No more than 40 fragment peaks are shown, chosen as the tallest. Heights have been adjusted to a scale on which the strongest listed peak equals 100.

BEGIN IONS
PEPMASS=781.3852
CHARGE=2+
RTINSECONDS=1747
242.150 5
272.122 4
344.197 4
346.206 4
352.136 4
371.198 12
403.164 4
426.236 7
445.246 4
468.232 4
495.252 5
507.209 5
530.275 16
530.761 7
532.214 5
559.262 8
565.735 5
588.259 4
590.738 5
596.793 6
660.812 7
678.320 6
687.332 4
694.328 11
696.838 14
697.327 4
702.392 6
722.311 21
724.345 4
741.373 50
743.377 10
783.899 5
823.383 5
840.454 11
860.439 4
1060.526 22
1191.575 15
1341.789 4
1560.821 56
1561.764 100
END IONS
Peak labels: 530.275 y4, 741.373 y6, 840.454 y7, 1060.526 y9, 530.761 y9++, 1191.575 y10, 660.812 y11++, 242.150 b3, 371.198 b4, 559.262 b6, 722.311 b7, 694.328 b13++, 724.345 y6-NH3, 687.332 y12-H2O++, 1561.764 precursor, 272.122 int. AAE, 352.136 int. MGY, 403.164 int. AAEM
Sequence: VAAEMGYVPNHFAR
Assignment confidence: 0.99
Mods: none
Monoisotopic mass: 1560.7507 Da
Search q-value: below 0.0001
Organism: Caulobacter vibrioides

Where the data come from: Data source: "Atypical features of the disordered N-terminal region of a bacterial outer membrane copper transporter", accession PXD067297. In terms of species, the sample is from Caulobacter vibrioides NA1000. Experimental condition: strain: NA1000; medium: PYE. The protein sample was treated with trypsin for digestion. MS used: timsTOF Pro.